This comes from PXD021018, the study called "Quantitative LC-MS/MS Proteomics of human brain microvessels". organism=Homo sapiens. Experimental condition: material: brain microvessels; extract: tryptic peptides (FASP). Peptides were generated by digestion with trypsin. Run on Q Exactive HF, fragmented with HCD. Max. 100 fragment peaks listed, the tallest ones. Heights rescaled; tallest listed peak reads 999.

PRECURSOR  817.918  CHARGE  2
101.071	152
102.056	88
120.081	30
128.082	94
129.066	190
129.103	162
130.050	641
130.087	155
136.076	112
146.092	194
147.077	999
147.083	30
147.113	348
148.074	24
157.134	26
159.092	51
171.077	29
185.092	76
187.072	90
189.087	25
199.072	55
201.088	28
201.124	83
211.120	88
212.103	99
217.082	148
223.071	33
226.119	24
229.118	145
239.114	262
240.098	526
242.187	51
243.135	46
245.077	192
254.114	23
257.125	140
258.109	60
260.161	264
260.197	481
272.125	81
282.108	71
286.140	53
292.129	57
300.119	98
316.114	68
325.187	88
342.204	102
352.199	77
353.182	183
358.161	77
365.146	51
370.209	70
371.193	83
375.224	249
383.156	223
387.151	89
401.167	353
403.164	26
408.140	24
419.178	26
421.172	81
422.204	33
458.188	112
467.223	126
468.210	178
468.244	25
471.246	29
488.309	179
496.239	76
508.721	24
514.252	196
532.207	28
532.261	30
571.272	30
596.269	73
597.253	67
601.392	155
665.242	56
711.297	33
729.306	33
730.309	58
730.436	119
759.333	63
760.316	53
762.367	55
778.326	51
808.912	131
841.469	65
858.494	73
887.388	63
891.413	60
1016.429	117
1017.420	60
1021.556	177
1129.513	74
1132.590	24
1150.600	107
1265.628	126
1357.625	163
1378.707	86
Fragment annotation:
y1 +K	147.113
y2 +I	260.197
y3 +D	375.224
y4 +L	488.309
y5 +L	601.392
y6 +E	730.436
y7 +Q	858.494
y8 +Y	1021.556
y9 +E	1150.600
y10 +D	1265.628
y11 +L	1378.707
b2 +QQ	257.125
b3 +L	370.209
y1-18	129.103
y1-17	130.087
y2-18	242.187
y7-17	841.469
y9-18	1132.590
b2-18	239.114
b2-17	240.098
b3-18	352.199
b3-17	353.182
b4-18	467.223
b4-17	468.210
b5-18	596.269
b5-17	597.253
b6-18	759.333
b6-17	760.316
b7-18	887.388
b8-18	1016.429
b8-17	1017.420
b9-18	1129.513
b11-18	1357.625
a1	101.071
prec-18^2+	808.912
LD-28 internal	201.124
DE-28 internal	217.082
LD internal	229.118
EL internal	243.135
DE internal	245.077
QE internal	258.109
YQ internal	292.129
LLD internal	342.204
LDE internal	358.161
QEL internal	371.193
EYQ-18 internal	403.164
DEY internal	408.140
EYQ internal	421.172
ELLD internal	471.246
E immonium	102.056
Y immonium	136.076
Rank 1: QQLDEYQELLDIK
Confidence: 99%
Formula: C72H115N17O26 | Matched intensity: 55% | Backbone bonds with an ion: 11 of 12 | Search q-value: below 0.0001 | Taxon: Homo sapiens | Precursor neutral mass: 1633.821 Da | Stretches of unproven order: none